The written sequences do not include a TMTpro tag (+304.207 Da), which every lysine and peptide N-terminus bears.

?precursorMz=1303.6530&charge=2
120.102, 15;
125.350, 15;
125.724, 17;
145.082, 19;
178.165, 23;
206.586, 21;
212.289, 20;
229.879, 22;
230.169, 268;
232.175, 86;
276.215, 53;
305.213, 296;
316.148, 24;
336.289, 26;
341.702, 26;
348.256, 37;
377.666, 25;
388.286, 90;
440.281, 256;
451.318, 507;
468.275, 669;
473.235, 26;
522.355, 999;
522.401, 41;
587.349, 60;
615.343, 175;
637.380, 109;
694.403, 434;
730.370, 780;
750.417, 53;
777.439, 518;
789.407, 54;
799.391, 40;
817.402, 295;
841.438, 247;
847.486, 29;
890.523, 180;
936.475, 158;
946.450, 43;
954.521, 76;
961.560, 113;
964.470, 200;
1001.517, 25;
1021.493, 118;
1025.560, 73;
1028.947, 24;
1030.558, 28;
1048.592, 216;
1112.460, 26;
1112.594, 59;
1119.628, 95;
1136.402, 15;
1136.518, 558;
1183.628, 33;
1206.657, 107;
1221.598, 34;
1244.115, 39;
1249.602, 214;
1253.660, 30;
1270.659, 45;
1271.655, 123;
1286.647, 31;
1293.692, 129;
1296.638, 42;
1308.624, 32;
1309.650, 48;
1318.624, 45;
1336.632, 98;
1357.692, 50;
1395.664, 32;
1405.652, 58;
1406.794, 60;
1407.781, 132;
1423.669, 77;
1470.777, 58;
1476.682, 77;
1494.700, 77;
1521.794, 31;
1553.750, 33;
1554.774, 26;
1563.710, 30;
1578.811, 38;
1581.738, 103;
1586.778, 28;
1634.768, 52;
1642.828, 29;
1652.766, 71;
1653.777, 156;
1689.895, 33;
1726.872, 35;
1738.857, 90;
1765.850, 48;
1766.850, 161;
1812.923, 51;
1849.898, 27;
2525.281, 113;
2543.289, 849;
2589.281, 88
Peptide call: YFDSFGDLSSASAIM(ox)GN(deam)AK - 0.99
Monoisotopic mass: 2605.2867 Da; Intensity explained: 74%; Backbone bonds with an ion: 18 of 18; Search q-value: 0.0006
Peaks accounted for: y2 = 522.355, b3 = 730.370, b1 = 468.275, b7 = 1136.518, y5-CH4SO = 777.439, y1 = 451.318, y4 = 694.403, cleaved tag = 305.213, b4 = 817.402, a1 = 440.281, y5 = 841.438, y8-CH4SO = 1048.592, b8 = 1249.602, b5 = 964.470, y6-CH4SO = 890.523, b2 = 615.343, a5 = 936.475, y11-CH4SO = 1293.692, parent-CH4SO++ = 1271.655, b6 = 1021.493, y7-CH4SO = 961.560, y3 = 637.380, y10-CH4SO = 1206.657, b12 = 1581.738, b9 = 1336.632, y9-CH4SO = 1119.628, b10 = 1423.669, b11 = 1494.700, b11-H2O = 1476.682, y6 = 954.521, y7 = 1025.560, b13 = 1652.766, a2 = 587.349, y8 = 1112.594, b10-H2O = 1405.652, y12 = 1470.777, a4 = 789.407, b13-H2O = 1634.768, y16-CH4SO = 1812.923, y11 = 1357.692, b14 = 1765.850, b9-H2O = 1318.624, y10 = 1270.659, b4-H2O = 799.391, y9 = 1183.628, a10 = 1395.664, y13-CH4SO = 1521.794, b12-H2O = 1563.710, y14 = 1642.828, internal DLS = 316.148

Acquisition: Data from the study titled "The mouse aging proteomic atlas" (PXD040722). Sample source (organism): Mus musculus. The sample: strain: C57BL/6J; genotype: wild type; mixed in run: ages 6, 15, 24 and 30 months. The proteins underwent trypsin digestion. Instrument of acquisition: Orbitrap Fusion Lumos.